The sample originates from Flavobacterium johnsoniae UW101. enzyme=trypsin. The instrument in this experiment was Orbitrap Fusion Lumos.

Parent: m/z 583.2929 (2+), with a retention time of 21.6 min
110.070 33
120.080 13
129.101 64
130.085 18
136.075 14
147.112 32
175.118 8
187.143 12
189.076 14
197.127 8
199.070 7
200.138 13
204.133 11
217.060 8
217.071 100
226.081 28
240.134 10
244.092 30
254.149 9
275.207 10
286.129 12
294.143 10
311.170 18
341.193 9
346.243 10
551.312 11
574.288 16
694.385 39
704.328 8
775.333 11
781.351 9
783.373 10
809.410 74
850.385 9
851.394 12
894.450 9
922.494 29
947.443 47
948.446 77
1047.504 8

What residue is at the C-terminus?
Lysine (K)

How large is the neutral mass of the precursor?
The calculation (m/z − 1.00728) × 2 returns 1164.571 Da.

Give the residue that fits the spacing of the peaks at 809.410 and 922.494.
A gap of 113.084 fits leucine or isoleucine (L/I), residue mass 113.084.

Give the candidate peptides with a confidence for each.
ENIDSNFAKK
Conf.: very strong
Alternatives: n/a

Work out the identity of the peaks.
809.410: y7; 129.101: y1-18; 694.385: y6; 147.112: y1; 244.092: b2; 922.494: y8; 226.081: b2-18; 130.085: y1-17; 574.288: prec-18(2+); 120.080: immonium F; 346.243: y3; 275.207: y2

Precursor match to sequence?
The computed m/z is 583.2960; the error is therefore -5.4 ppm.